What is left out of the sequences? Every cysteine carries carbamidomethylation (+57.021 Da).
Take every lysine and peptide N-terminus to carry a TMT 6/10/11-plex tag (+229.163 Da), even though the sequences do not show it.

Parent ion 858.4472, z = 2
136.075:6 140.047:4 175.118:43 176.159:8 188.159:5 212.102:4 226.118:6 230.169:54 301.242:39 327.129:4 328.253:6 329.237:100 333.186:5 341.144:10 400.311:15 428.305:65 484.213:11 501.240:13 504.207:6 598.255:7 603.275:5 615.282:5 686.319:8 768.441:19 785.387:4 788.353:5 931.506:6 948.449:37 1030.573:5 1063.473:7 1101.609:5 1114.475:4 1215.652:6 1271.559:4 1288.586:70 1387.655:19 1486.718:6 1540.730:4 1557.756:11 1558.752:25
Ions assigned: {"329.237": "b1", "1288.586": "y11", "428.305": "b2", "230.169": "whole tag", "175.118": "y1", "301.242": "a1", "948.449": "y8", "768.441": "b5", "1387.655": "y12", "400.311": "a2", "501.240": "y4", "484.213": "y4-NH3", "341.144": "internal-PQD", "686.319": "y6", "1063.473": "y9", "598.255": "y5-NH3", "931.506": "b6", "504.207": "internal-PQDY", "1215.652": "b9", "226.118": "internal-PQ", "136.075": "immonium Y", "603.275": "internal-PQDYV", "1030.573": "b7", "1101.609": "b8", "615.282": "y5", "212.102": "internal-NP", "785.387": "y7", "1271.559": "y11-NH3", "327.129": "internal-PND"}
Best match: VVPQDYVANPNDR
Conf.: 0.99
Mods: only the fixed ones | Theoretical neutral mass: 1714.8841 Da | Explained intensity: 88% | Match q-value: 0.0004 | From protein: Uncharacterized protein (NEMVEDRAFT_v1g243450, A7S7W7) | Position in protein: 93-105 | Observed mass: 1714.880 Da | Residues whose order the peaks leave open: P3-Q4, P10-D12

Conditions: The sample was prepared from Nematostella vectensis. The sample: material: decellularized mesoglea (extracellular matrix). Protein cleavage by trypsin. Instrument: Q Exactive.